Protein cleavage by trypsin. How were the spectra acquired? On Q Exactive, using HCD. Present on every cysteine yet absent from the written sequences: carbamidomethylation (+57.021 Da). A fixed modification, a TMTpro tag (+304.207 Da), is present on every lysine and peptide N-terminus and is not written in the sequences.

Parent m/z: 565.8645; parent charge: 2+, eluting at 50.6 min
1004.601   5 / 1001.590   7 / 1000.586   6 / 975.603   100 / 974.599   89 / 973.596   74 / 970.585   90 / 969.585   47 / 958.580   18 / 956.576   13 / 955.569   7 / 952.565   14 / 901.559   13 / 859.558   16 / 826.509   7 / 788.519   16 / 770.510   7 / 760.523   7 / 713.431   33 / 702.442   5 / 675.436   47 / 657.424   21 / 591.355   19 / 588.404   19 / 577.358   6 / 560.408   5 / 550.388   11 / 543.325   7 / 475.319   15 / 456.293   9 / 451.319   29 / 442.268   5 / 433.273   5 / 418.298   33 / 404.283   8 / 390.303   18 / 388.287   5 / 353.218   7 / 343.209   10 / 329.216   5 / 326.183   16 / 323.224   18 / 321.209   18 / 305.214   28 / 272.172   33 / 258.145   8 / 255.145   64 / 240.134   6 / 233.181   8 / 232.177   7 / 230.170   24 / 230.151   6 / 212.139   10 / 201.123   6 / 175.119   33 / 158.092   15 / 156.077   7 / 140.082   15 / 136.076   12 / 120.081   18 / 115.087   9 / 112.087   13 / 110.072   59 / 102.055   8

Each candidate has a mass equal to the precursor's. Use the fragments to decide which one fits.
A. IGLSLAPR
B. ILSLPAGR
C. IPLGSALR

A, IGLSLAPR. Compare the matched b and y ions: 12 for A, 3 for B and 3 for C.

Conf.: very high, 99%
Matched peaks: y_1 (175.119); y_2 (272.172); y_3 (343.209); y_4 (456.293); y_5 (543.325); y_7 (713.431); b_1 (418.298); b_2 (475.319); b_3 (588.404); b_4 (675.436); b_5 (788.519); b_6 (859.558); y_1-NH3 (158.092); y_2-NH3 (255.145); y_3-NH3 (326.183); b_4-H2O (657.424); b_5-H2O (770.510); a_1 (390.303); a_3 (560.408); a_5 (760.523); internal GLS-H2O (240.134); internal GLS (258.145); imm(R-NH3) (112.087); tag ion (305.214)